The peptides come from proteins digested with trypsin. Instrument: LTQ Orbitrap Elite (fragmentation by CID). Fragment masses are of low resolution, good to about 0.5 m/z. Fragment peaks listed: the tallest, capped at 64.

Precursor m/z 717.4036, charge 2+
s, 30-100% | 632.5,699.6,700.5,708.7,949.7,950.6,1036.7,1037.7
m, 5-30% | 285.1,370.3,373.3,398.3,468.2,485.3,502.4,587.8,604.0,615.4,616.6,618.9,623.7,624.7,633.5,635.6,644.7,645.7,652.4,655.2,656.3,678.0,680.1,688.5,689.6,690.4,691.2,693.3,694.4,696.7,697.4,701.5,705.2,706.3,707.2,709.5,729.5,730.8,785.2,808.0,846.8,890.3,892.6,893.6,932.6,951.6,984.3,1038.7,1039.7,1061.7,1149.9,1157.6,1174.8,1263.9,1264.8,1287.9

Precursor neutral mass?
The expression (m/z − 1.00728) × 2 evaluates to 1432.793 Da.

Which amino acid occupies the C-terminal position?
Lysine [K].

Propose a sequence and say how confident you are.
AVNLSGYNIEILK
Assignment confidence: 0.99

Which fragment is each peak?
1036.7 y_9; 949.7 y_8; 1037.7 y_9 13C; 708.7 precursor-H2O++; 950.6 y_8 13C; 632.5 y_11++; 932.6 b_9; 502.4 y_4; 892.6 y_7; 398.3 b_4; 729.5 y_6; 485.3 b_5; 285.1 b_3; 1174.8 b_11; 1149.9 y_10; 1061.7 b_10; 373.3 y_3; 370.3 a_4; 893.6 y_7 13C; 1287.9 b_12; 1263.9 y_11; 1157.6 b_11-NH3; 468.2 b_5-NH3; 615.4 y_5; 1264.8 y_11 13C

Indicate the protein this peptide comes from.
2-hydroxyacyl-CoA dehydratase (KRQ00_001266, A0A9P4D8V0), residues 1039 to 1051 (shared; other genes: 5).